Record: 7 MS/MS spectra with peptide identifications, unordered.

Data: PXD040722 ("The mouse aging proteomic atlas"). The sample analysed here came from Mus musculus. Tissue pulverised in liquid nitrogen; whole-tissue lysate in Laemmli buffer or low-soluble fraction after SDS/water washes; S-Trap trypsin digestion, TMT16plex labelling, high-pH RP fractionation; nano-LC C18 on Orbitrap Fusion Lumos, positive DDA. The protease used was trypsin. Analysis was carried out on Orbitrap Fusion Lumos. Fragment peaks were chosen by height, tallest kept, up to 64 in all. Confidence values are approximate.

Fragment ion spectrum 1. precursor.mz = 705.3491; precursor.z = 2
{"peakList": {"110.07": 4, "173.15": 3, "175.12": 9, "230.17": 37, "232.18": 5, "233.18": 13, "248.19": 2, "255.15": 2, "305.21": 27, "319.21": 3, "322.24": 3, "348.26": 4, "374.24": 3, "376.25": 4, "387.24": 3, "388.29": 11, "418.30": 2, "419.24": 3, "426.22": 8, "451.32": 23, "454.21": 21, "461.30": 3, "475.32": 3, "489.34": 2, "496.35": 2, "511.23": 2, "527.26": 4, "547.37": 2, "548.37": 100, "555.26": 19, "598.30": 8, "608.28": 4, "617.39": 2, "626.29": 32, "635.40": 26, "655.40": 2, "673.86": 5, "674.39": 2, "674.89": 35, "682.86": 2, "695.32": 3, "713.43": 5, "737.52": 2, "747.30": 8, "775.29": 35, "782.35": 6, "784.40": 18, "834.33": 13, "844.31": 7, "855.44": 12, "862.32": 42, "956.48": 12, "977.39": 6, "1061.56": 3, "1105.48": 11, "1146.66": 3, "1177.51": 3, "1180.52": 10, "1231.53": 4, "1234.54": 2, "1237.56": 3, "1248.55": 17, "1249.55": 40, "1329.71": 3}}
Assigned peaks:
305.21	tag ion
426.22	a1
451.32	y1
454.21	b1
527.26	a2
548.37	y2
555.26	b2
598.30	a3
608.28	b3-H2O
617.39	y3-H2O
626.29	b3
635.40	y3
747.30	a4
775.29	b4
784.40	y4
834.33	a5
844.31	b5-H2O
855.44	y5
862.32	b5
956.48	y6
Possible sequences:
1. [+304.2071]-C[+45.9877]TAC[+45.9877]SPK[+304.2071]: fairly confident

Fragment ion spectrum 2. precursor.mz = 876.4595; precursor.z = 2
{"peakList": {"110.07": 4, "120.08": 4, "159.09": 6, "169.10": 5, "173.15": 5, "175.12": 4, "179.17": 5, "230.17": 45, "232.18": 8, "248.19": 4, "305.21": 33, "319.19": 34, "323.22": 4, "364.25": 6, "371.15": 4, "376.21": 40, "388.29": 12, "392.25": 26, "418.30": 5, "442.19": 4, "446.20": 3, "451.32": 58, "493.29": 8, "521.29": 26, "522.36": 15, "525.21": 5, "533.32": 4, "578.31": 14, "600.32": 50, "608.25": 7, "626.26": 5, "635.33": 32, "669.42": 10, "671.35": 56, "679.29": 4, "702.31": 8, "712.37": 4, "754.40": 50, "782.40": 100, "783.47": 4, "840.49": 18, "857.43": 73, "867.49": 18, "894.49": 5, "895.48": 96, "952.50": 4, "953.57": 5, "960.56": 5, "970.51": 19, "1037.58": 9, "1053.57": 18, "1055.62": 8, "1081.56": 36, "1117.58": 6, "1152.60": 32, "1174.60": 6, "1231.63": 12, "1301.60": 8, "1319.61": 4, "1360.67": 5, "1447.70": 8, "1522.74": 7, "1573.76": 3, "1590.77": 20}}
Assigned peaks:
120.08	immonium F
159.09	immonium W
305.21	tag ion
364.25	a1
392.25	b1
451.32	y1
493.29	a2
521.29	b2
578.31	b3
600.32	y2
635.33	b4
671.35	y3
754.40	a5
782.40	b5
857.43	y4
867.49	a6
895.48	b6
970.51	y5
1053.57	a7
1081.56	b7
1117.58	y6
1152.60	b8
1174.60	y7
1231.63	y8
1301.60	b9
1360.67	y9
Possible sequences:
1. [+304.2071]-SEGGFIWAC[+45.9877]K[+304.2071]: fairly confident

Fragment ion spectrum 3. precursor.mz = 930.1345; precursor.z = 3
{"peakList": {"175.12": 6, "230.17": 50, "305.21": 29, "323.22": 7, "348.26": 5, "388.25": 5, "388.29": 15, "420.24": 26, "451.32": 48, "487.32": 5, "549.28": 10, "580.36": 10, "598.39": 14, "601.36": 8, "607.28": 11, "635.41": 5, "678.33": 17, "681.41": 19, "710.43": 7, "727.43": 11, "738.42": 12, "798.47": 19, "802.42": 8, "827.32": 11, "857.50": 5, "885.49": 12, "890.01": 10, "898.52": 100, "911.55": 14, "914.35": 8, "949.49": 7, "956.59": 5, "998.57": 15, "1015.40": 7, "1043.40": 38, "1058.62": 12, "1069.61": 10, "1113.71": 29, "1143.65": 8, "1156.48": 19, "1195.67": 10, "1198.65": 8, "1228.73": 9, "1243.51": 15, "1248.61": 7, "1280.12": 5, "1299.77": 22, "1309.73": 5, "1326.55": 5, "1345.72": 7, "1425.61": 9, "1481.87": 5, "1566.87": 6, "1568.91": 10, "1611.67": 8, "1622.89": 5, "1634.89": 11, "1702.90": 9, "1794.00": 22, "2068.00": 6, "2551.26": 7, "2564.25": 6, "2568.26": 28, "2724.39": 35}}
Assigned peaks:
305.21	tag ion
420.24	b1
451.32	y1
549.28	b2
580.36	y2
678.33	b3
681.41	y3
827.32	b4
914.35	b5
1015.40	a6
1043.40	b6
1113.71	y4
1156.48	b7
1228.73	y5
1243.51	b8
1299.77	y6
1326.55	b9-CH4SO
1425.61	b10-CH4SO
1481.87	y8-CH4SO
1568.91	y9-CH4SO
1611.67	b12-CH4SO
Possible sequences:
1. [+304.2071]-DEEC[+45.9877]SELSM[+15.9949]VADK[+304.2071]TEK[+304.2071]: fairly confident

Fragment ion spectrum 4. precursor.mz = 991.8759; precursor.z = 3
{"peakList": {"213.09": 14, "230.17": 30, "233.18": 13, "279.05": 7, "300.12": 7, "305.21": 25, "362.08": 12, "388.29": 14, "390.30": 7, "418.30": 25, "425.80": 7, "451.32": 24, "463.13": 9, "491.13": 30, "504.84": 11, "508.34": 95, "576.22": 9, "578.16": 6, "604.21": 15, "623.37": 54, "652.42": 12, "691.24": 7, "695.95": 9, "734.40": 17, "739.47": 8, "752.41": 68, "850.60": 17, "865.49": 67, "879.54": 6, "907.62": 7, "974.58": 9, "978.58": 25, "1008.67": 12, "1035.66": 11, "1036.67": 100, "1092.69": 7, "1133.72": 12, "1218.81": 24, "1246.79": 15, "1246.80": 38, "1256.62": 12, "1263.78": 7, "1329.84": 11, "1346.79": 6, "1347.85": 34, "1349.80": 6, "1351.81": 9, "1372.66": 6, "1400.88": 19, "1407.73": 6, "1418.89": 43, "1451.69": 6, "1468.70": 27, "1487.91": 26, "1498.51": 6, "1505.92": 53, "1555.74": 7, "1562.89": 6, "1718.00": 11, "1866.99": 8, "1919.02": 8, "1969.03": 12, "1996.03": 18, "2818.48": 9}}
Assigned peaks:
213.09	int(PD)
279.05	int(C[+45.9877]E)
300.12	int(SPD)
305.21	tag ion
362.08	int(PDC[+45.9877])
390.30	a1
418.30	b1
425.80	b2++
451.32	y1
491.13	int(PDC[+45.9877]E)
508.34	y2
604.21	int(PDC[+45.9877]EI)
623.37	y3
734.40	y4-H2O
752.41	y4
850.60	b2
865.49	y5
907.62	b3
978.58	y6
1008.67	a4
1036.67	b4
1133.72	b5
1218.81	a6
1246.80	b6
1256.62	y8
1329.84	b7-H2O
1347.85	b7
1400.88	b8-H2O
1418.89	b8
1468.70	y10
1487.91	b9-H2O
1505.92	b9
1555.74	y11
1718.00	b11
1866.99	b12
1996.03	b13
Possible sequences:
1. [+304.2071]-LK[+304.2071]GEPLTASPDC[+45.9877]EIIEDGK[+304.2071]: fairly confident

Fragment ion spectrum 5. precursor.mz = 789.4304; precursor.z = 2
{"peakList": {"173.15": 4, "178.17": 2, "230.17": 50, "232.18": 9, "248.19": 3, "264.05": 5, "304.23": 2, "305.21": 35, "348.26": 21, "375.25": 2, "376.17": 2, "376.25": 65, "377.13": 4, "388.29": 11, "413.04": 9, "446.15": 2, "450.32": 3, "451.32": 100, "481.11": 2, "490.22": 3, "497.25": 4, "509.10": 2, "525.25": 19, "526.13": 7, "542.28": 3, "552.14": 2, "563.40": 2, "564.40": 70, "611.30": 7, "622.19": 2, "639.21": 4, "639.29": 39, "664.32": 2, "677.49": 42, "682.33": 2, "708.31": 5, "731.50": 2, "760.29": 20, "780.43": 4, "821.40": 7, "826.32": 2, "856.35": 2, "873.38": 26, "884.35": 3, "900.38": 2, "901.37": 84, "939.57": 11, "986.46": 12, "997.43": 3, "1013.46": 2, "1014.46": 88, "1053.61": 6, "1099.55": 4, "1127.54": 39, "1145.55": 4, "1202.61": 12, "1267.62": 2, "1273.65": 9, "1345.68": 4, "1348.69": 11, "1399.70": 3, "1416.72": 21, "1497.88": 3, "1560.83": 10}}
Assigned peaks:
264.05	int(C[+45.9877]N)
305.21	tag ion
348.26	a1
376.17	int(C[+45.9877]LL)
376.25	b1
377.13	int(NC[+45.9877]L)
413.04	int(C[+45.9877]NC[+45.9877])
451.32	y1
490.22	int(NC[+45.9877]LL)
497.25	a2
525.25	b2
526.13	int(C[+45.9877]NC[+45.9877]L)
564.40	y2
611.30	a3
639.29	b3
677.49	y3
780.43	precursor-H2O++
873.38	a5
884.35	b5-NH3
901.37	b5
939.57	y5
986.46	a6
997.43	b6-NH3
1014.46	b6
1053.61	y6
1099.55	a7
1127.54	b7
1202.61	y7
Possible sequences:
1. [+304.2071]-AC[+45.9877]NC[+45.9877]LLLK[+304.2071]: fairly confident

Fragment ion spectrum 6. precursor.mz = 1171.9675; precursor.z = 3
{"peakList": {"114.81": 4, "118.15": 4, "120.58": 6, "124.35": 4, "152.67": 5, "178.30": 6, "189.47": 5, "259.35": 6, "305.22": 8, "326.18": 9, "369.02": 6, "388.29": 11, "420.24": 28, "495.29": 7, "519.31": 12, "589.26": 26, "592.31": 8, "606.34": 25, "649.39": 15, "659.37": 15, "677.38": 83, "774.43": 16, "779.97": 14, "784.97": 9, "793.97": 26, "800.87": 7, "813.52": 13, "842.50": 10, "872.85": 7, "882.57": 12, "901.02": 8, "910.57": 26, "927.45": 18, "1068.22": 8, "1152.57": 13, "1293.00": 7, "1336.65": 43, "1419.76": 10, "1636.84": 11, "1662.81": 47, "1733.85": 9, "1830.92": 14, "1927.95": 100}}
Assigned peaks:
305.22	tag ion
326.18	y3-NH3
420.24	b1
519.31	b2
589.26	y5
592.31	int(PPAPTQ)
606.34	b3
649.39	a4
659.37	b4-H2O
677.38	b4
774.43	b5
784.97	b10-H2O++
793.97	b10++
813.52	int(PPVSK[+304.2071])
842.50	b11++
910.57	int(PPPVSK[+304.2071])
927.45	y8
1152.57	y10
1336.65	y12
1662.81	y15
1733.85	y16
1927.95	y18
Possible sequences:
1. [+304.2071]-DVSAPPPVSK[+304.2071]PPAPTQPSPQPQIPC[+45.9877]PAR: fairly confident

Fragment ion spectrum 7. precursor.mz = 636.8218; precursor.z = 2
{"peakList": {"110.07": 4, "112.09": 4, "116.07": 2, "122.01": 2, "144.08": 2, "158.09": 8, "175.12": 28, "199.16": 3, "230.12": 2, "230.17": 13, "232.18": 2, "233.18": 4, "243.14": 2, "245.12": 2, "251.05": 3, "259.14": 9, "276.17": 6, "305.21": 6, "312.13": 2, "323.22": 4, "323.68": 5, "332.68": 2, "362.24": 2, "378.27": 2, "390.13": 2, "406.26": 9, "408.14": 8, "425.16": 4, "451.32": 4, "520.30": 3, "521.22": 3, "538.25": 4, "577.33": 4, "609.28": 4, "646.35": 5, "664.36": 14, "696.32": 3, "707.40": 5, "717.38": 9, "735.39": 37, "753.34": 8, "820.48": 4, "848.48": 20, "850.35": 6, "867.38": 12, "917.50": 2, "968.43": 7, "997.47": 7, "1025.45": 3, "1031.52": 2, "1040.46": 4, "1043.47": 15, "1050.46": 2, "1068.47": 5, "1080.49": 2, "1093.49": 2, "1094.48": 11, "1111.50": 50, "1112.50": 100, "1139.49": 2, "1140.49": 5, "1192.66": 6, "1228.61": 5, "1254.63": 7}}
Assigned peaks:
112.09	immonium R-NH3
158.09	y1-NH3
175.12	y1
251.05	int(C[+45.9877]T)
259.14	y2-NH3
276.17	y2
305.21	tag ion
378.27	a1
406.26	b1
408.14	y3-NH3
425.16	y3
520.30	b2
521.22	y4-NH3
538.25	y4
577.33	b3
609.28	y5
646.35	b4-H2O
664.36	b4
696.32	y6
707.40	a5
717.38	b5-H2O
735.39	b5
753.34	y7
820.48	a6
848.48	b6
850.35	y8-NH3
867.38	y8
997.47	b7
Possible sequences:
1. [+304.2071]-TNGSALC[+45.9877]TR: fairly confident